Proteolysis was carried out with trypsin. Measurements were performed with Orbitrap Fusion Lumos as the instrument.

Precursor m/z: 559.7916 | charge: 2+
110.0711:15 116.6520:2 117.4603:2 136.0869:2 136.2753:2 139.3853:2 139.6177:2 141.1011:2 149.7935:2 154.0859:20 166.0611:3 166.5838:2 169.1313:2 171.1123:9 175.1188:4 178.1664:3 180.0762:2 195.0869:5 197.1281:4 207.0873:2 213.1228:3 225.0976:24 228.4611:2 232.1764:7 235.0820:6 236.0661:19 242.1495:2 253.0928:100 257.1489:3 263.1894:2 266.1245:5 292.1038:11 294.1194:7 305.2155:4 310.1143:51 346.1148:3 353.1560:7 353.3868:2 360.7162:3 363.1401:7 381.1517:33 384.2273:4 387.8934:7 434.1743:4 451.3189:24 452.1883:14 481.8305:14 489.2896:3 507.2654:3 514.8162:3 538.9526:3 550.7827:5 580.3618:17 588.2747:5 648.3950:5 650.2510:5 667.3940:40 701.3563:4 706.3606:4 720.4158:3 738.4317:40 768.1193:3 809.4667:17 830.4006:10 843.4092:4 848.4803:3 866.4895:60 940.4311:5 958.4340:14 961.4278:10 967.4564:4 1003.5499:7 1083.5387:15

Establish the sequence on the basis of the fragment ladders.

The 2+ precursor ion, m/z 559.7916, has neutral mass 1117.569 Da.

Reading the y ions from the C-terminus, with water plus a proton (19.018) as the start:
y1 451.3189: +432.3011 = K(+304.21)
y2 580.3618: +129.0429 = E
y3 667.3940: +87.0322 = S
y4 738.4317: +71.0377 = A
y5 809.4667: +71.0350 = A
y6 866.4895: +57.0228 = G
y7 1003.5499: +137.0604 = H
Whole peptide (MH+) minus the last y ion: 115.03 = D

The b ions, taken from the N-terminus, build up from a proton (1.007):
b2 253.0928: +252.0855 = a gap that fits D + H (order open)
b3 310.1143: +57.0215 = G
b4 381.1517: +71.0374 = A
b5 452.1883: +71.0366 = A
Beyond the last b ion, up to the whole peptide (MH+, less water): 648.38 = a gap (residues unknown)

We match the spectrum to DHGAASEK(+304.21), calculated mass 1117.569 Da.

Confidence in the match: 99%
Ion assignments:
immonium H 110.0711
internal-HG 195.0869
a2 225.0976
b2-18 235.0820
b2 253.0928
internal-HGA 266.1245
b3-18 292.1038
tag ion 305.2155
b3 310.1143
a4 353.1560
y4-18^2 360.7162
b4-18 363.1401
b4 381.1517
b5-18 434.1743
y1 451.3189
b5 452.1883
p-18^2 550.7827
y2 580.3618
b7-18 650.2510
y3 667.3940
y4-18 720.4158
y4 738.4317
y5 809.4667
y6-18 848.4803
y6 866.4895
y7 1003.5499